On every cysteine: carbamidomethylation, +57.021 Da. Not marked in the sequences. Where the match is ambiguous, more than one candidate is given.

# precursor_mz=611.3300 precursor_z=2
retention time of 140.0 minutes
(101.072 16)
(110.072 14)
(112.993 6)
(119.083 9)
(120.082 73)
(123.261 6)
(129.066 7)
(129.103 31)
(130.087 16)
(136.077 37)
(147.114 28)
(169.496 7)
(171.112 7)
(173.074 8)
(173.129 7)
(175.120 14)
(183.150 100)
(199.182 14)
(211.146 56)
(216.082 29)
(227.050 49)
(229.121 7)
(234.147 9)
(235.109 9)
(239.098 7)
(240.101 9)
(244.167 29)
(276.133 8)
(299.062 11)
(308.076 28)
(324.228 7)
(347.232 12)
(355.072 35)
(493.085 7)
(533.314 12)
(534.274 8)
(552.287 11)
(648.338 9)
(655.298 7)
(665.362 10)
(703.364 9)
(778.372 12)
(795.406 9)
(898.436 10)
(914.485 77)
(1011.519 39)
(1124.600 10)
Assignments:
147.114  y1 +K
234.147  y2 +S
347.232  y3 +L
533.314  y4 +W
648.338  y5 +N[+0.9840]
898.436  y7 +YS
1011.519  y8 +L
1124.600  y9 +I
211.146  b2 +PI
324.228  b3 +L
129.103  y1-H2O
130.087  y1-NH3
183.150  a2
136.077  imm Y
Call: PILYSN[+0.9840]WLSK
Estimated probability: 99%
Close rivals: nothing close
Mods: deamidation on N6 | Chemical formula: C59H88N12O16 | Mass error: +1.1 ppm | Explained intensity: 40% | From protein: Cytoplasmic dynein 1 heavy chain 1 (DYNC1H1, Q14204) | Residues: 2870-2879 | Protein's organism: Homo sapiens | Neutral mass: 1220.645 Da | Order taken from the database: Y4-S5

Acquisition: The sample material stems from Homo sapiens. The sample: material: cell line. Digested with trypsin. Fragmentation | HCD.